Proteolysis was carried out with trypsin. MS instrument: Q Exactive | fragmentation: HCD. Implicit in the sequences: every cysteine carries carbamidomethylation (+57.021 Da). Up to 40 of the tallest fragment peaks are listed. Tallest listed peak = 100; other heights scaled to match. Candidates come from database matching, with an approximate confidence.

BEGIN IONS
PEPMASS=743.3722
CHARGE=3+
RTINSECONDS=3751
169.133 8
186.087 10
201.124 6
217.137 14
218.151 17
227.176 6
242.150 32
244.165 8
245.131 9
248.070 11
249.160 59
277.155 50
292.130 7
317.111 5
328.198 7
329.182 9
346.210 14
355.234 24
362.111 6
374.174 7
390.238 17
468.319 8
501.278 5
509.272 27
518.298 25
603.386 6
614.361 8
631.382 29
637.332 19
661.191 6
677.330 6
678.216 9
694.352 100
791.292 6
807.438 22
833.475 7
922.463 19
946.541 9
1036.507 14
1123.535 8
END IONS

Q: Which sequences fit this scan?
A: YILQILSCNSNDIGQYQAK (0.99)

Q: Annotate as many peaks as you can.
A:
y2: 218.15
y3: 346.21
y4: 509.27
y5: 637.33
y6: 694.35
y7: 807.44
y8: 922.46
y9: 1036.51
y10: 1123.54
b2: 277.16
b3: 390.24
b4: 518.30
b5: 631.38
y2-NH3: 201.12
y3-H2O: 328.20
y3-NH3: 329.18
y6-NH3: 677.33
b5-NH3: 614.36
a2: 249.16
a5: 603.39
internal GQ: 186.09
internal IL: 227.18
internal LQ: 242.15
internal SC: 248.07
internal QY: 292.13
internal SND: 317.11
internal ILQ: 355.23
internal SCN: 362.11
internal ILQI: 468.32

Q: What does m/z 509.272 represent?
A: Ion y4 is the peak at m/z 509.272: the last 4 residues (YQAK), charge 1+.

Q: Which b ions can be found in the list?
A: b2, b3, b4 and b5.